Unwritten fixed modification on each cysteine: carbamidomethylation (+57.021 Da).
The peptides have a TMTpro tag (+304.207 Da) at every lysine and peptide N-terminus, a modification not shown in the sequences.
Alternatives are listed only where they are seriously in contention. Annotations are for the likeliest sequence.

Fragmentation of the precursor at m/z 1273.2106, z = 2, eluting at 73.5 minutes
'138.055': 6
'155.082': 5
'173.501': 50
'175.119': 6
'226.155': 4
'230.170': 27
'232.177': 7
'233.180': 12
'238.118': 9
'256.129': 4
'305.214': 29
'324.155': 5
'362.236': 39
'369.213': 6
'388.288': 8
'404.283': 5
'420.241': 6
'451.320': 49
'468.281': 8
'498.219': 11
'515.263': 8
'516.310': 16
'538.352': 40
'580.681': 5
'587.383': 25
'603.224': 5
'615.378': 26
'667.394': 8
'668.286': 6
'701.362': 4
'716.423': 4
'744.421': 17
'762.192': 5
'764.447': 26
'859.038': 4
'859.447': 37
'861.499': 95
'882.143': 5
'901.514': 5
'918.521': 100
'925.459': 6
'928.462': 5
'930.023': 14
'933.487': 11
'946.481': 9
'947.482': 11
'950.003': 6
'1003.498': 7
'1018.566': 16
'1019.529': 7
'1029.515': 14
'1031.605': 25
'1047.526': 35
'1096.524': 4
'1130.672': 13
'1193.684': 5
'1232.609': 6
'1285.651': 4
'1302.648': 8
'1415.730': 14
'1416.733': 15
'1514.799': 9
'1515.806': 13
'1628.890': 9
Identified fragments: 918.521 (y_6), 861.499 (y_5), 451.320 (y_1), 538.352 (y_2), 362.236 (b_1), 859.447 (b_6), 1047.526 (b_8), 305.214 (intact tag), 764.447 (y_4), 615.378 (b_4), 1031.605 (y_7), 587.383 (a_4), 744.421 (b_5), 516.310 (b_3), 1416.733 (b_12 13C), 1029.515 (b_8-H2O), 1415.730 (b_12), 1515.806 (b_13 13C), 1130.672 (y_8), 498.219 (internal-PGVED), 947.482 (b_7 13C), 1514.799 (b_13), 946.481 (b_7), 238.118 (internal-PSA-H2O), 667.394 (y_3), 468.281 (internal-PSALV), 1302.648 (b_11), 1019.529 (a_8), 369.213 (internal-PSAL), 928.462 (b_7-H2O), 155.082 (internal-PG), 324.155 (internal-PPE), 256.129 (internal-PSA), 716.423 (a_5)
Candidates:
#1 GPGVEDSTPSALVIGPPESK (highly likely, 90%)
PTMs: only the fixed ones | Molecular formula: C100[13C]14H187N23[15N]4O37 | Monoisotopic mass: 2544.3932 Da | Precursor mass error: +5.3 ppm | Share of listed intensity explained: 74% | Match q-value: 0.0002 | From protein: Rab11 family-interacting protein 5 (Rab11fip5, A0A0G2K1W1) | Species: Rattus norvegicus | Stretches of unproven order: P2-G3, P9-A11

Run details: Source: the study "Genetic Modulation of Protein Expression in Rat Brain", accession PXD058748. Organism(s): Rattus norvegicus. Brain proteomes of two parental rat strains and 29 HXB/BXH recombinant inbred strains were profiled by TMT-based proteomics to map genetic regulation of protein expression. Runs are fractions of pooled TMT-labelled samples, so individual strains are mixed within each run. Protease for the digest: trypsin. Measured on Orbitrap Fusion (HCD).